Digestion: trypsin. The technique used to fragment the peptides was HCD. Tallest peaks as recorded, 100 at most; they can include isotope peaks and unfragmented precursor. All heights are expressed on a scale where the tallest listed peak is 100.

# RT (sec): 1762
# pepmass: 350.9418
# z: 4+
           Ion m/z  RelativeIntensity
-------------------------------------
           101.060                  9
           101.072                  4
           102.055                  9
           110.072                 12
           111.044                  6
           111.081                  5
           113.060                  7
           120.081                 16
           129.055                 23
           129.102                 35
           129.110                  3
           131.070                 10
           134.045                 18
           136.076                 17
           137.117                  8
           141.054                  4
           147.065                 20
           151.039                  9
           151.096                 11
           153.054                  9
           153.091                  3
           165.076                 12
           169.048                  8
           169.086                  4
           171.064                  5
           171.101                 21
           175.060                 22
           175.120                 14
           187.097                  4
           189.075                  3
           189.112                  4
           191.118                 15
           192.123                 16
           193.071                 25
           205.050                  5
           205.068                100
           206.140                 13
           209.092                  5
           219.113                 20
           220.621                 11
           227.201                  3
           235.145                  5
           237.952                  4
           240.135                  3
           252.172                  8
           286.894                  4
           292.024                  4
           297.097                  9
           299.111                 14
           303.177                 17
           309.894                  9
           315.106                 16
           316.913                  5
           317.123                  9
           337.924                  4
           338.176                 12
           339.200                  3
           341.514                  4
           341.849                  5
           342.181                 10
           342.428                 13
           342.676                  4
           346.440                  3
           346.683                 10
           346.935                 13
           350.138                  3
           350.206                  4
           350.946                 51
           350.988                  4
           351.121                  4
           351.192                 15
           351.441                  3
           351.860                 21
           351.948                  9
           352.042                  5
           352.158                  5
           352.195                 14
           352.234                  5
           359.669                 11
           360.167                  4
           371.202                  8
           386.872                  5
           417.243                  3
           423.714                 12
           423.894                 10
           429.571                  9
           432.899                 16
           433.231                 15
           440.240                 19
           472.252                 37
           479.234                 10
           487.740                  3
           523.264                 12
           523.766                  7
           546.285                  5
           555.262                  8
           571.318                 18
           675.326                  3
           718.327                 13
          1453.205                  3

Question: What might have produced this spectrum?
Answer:
* NKLAQKYDHQR (99%)

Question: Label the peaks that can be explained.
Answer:
  175.120 y1
  303.177 y2
  440.240 y3
  220.621 y3 2+
  555.262 y4
  718.327 y5
  359.669 y5 2+
  423.714 y6 2+
  487.740 y7 2+
  523.264 y8 2+
  386.872 y9 3+
  429.571 y10 3+
  479.234 y7-NH3 2+
  339.200 b3-NH3
  472.252 b8-H2O 2+
  346.440 p-H2O 4+
  346.683 p-NH3 4+
  101.072 imm Q
  110.072 imm H
  136.076 imm Y
  346.935 p-NH3 4+ isotope
  360.167 y5 2+ isotope
  523.766 y8 2+ isotope

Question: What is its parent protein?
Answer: Calponin-1 (CNN1, P51911), residues 20 to 30.